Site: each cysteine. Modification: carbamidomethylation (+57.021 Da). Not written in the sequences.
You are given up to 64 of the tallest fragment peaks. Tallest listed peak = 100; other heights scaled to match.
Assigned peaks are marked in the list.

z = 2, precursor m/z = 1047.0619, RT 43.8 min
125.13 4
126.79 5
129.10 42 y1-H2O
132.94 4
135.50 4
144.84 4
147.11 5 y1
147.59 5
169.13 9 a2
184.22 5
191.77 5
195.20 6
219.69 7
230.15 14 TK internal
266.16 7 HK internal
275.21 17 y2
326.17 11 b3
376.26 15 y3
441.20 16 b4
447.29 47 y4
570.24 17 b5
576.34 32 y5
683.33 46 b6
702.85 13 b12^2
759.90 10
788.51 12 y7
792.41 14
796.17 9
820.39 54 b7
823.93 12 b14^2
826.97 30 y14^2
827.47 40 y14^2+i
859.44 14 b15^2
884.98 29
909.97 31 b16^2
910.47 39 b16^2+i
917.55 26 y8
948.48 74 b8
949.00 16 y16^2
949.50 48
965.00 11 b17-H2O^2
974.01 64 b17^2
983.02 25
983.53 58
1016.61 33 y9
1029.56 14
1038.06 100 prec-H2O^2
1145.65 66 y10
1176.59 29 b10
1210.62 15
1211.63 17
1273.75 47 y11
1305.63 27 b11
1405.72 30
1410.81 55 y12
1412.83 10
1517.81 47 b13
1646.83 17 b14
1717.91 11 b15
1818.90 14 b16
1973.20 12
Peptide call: PVEDELHKEVEVIEATKK
P(correct): 99%
Theoretical neutral mass: 2092.1052 Da
Error: +1.9 ppm
Matched intensity: 77%
Backbone bonds with an ion: 16 of 17
From protein: Tektin-2 (TEKT2, Q9UIF3)

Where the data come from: Derived from Homo sapiens. The spectra were recorded with HCD fragmentation.